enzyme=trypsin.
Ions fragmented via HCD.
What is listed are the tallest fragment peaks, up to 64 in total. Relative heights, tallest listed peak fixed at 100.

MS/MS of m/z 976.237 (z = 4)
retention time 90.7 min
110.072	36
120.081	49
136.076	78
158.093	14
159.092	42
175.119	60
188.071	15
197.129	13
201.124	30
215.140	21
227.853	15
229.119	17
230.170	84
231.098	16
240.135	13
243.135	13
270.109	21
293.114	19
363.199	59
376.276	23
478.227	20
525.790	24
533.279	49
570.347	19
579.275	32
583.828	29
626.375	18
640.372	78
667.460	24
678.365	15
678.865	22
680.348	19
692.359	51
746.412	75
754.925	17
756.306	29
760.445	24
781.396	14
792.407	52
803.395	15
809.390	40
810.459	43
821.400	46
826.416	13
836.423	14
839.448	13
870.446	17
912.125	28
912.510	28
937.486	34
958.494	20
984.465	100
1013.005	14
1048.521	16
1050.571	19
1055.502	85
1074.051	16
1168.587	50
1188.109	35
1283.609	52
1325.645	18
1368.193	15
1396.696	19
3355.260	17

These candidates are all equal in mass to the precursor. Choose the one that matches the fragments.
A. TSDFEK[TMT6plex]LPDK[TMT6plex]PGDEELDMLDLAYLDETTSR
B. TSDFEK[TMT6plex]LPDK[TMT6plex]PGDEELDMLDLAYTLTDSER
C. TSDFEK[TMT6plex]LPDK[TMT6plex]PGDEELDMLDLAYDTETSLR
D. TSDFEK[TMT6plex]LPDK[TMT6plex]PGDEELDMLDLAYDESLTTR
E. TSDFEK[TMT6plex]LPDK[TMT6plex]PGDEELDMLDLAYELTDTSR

Answer: E, TSDFEK[TMT6plex]LPDK[TMT6plex]PGDEELDMLDLAYELTDTSR. In terms of matched b and y ions, the counts are 16 for A, 15 for B, 15 for C, 15 for D and 19 for E.

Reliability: confident
Ion assignments:
mz,ion
120.081,F immonium
136.076,Y immonium
158.093,y1-NH3
175.119,y1
197.129,int. LT-H2O
201.124,int. LD-CO
215.140,int. LT
229.119,int. LD
230.170,intact tag
243.135,int. EL
270.109,int. PGD
293.114,int. YE
363.199,y3
478.227,y4
525.790,b7²⁺
570.347,int. PDK[TMT6plex]
579.275,y5
692.359,y6
792.407,b17³⁺
803.395,y7-H2O
810.459,b10²⁺
821.400,y7
839.448,int. PDK[TMT6plex]PGD
912.125,b20³⁺
937.486,b6
984.465,y8
1050.571,b7
1055.502,y9
1074.051,b15²⁺
1168.587,y10
1188.109,b17²⁺
1283.609,y11
1396.696,y12